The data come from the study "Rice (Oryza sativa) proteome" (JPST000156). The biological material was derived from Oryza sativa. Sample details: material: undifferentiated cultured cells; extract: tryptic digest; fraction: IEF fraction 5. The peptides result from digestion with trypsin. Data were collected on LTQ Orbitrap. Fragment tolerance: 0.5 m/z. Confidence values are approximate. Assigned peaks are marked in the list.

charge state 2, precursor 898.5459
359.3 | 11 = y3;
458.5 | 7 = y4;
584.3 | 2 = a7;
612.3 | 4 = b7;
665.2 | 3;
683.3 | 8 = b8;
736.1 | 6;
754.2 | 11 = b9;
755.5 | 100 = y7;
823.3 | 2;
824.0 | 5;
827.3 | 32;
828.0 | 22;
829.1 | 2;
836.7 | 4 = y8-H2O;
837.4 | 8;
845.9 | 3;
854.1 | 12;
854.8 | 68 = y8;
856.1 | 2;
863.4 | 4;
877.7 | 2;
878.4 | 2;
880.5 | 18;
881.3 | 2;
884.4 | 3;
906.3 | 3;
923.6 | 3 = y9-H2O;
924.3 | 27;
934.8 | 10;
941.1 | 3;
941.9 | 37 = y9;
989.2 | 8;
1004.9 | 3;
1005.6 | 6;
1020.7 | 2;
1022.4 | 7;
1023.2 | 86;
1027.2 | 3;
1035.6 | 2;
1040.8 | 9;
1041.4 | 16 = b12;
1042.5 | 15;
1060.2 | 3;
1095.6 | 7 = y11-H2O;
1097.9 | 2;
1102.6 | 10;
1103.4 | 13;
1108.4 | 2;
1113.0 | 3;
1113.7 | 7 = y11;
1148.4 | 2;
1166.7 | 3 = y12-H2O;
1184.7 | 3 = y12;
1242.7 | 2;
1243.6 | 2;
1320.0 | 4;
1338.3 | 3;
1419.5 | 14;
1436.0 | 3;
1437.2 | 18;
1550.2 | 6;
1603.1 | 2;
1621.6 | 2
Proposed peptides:
  VAVASALAATSVPSLVLAR 99%
Elemental formula: C80H142N22O24
Theoretical neutral mass: 1795.0567 Da
Error: +11.4 ppm
Explained intensity: 42%
Cleavages seen: 8 of 18
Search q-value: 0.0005